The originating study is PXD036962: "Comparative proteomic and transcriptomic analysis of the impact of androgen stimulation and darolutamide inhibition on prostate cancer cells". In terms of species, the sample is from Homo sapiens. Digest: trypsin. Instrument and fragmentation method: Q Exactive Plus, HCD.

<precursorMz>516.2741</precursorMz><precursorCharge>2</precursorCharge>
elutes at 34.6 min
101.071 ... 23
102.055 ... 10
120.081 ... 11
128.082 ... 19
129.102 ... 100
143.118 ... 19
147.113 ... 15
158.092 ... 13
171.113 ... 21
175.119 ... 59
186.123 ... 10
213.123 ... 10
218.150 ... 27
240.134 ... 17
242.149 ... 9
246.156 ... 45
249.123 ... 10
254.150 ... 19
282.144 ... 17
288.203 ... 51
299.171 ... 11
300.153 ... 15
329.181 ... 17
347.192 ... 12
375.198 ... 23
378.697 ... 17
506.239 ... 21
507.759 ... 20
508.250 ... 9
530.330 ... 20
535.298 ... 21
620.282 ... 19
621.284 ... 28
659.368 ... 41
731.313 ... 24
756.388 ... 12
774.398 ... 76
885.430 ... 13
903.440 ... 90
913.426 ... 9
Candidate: KEDELELR (prob. 0.99)
Chemical formula: C43H74N12O17
Calculated mass: 1030.5295 Da
Precursor mass error: +4.0 ppm
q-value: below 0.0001
Protein: E3 ubiquitin-protein ligase SH3RF1 (SH3RF1, Q7Z6J0)
Taxon: Homo sapiens
Measured neutral mass: 1030.534 Da
Order not shown by the fragments: L5-E6
Identified fragments:
102.055 → imm E
158.092 → y1-NH3
175.119 → y1
240.134 → b2-H2O
288.203 → y2
378.697 → y6-H2O++
507.759 → prec-NH3++
530.330 → y4
659.368 → y5
756.388 → y6-H2O
774.398 → y6
885.430 → y7-H2O
903.440 → y7